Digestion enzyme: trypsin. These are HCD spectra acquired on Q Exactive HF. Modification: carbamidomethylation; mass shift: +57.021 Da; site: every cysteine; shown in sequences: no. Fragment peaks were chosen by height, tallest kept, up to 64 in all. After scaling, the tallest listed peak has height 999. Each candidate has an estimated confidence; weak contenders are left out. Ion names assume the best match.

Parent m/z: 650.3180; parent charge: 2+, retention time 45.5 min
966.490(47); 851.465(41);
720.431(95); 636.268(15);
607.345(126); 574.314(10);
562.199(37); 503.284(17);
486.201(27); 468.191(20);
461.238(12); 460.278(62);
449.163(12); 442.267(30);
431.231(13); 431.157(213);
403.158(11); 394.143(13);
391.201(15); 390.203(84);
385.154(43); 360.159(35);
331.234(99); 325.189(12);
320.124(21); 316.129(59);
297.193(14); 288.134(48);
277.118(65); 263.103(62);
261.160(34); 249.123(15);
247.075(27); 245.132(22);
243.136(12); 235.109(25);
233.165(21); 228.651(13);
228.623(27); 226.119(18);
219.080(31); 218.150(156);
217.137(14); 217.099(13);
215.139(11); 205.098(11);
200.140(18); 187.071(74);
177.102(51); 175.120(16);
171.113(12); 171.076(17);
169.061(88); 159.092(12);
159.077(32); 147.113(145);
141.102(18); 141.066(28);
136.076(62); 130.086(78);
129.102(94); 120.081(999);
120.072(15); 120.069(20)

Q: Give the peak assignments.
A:
- imm. F, 120.081
- b4-H2O, 431.157
- y2, 218.150
- y1, 147.113
- y5, 607.345
- y3, 331.234
- y6, 720.431
- y1-H2O, 129.102
- b2-H2O, 169.061
- LFE internal, 390.203
- y1-NH3, 130.086
- b2, 187.071
- FE internal, 277.118
- y4, 460.278
- FD internal, 263.103
- b3-H2O, 316.129
- GF-CO internal, 177.102
- y8, 966.490
- y7, 851.465
- b5-H2O, 562.199
- DML internal, 360.159
- LF internal, 261.160
- a2, 159.077
- DM-CO internal, 219.080
- y4-H2O, 442.267
- DM internal, 247.075
- FD-CO internal, 235.109
- ML internal, 245.132
- LF-CO internal, 233.165
- GFD internal, 320.124
- y2-H2O, 200.140
- LFEL internal, 503.284
- FE-CO internal, 249.123
- ML-CO internal, 217.137
- FDM internal, 394.143
- FELA internal, 461.238
- EL internal, 243.136
- b4, 449.163
- EL-CO internal, 215.139
- GF internal, 205.098

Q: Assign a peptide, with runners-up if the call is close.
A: EGFDMLFELAK, secure, 99%

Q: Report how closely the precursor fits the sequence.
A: We calculate m/z 650.3181, so the error is -0.2 ppm.

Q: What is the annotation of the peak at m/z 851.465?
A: The peak at m/z 851.465 is assigned to y7, which represents the last 7 residues (MLFELAK), charge 1+.

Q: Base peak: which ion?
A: m/z 120.081, ion imm. F, the immonium ion of phenylalanine.